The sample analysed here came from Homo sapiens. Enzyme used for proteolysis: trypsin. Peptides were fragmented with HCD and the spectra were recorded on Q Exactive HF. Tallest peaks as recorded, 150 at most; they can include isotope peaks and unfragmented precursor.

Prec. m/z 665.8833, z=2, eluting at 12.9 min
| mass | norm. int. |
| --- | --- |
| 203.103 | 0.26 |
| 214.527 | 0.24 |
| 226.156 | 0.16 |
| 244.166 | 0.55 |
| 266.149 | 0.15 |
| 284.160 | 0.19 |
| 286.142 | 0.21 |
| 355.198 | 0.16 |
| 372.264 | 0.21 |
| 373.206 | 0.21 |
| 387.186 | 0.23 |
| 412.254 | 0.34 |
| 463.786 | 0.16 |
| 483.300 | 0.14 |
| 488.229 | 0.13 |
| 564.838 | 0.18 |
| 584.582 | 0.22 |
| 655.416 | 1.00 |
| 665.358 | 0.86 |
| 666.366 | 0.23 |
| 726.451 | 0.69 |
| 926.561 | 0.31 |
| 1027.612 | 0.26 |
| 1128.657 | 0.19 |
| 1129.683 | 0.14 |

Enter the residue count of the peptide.
The peptide has 12 residues.

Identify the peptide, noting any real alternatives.
TTTTK[Lactyl]APSVKPK
Estimated confidence: 0.90

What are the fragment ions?
655.416 y6, 726.451 y7, 244.166 y2, 412.254 PSVK internal, 926.561 y8, 1027.612 y9, 203.103 b2, 387.186 b4-H2O, 372.264 y3, 286.142 b3-H2O, 373.206 TK[Lactyl]A internal, 284.160 PSV internal, 1128.657 y10, 564.838 y10++, 226.156 y2-H2O, 463.786 y8++, 355.198 APSV internal, 266.149 PSV-H2O internal

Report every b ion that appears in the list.
b2.

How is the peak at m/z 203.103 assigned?
m/z 203.103 is labelled b2, which refers to the first 2 residues (TT), charge 1+.

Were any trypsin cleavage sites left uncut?
Zero missed sites.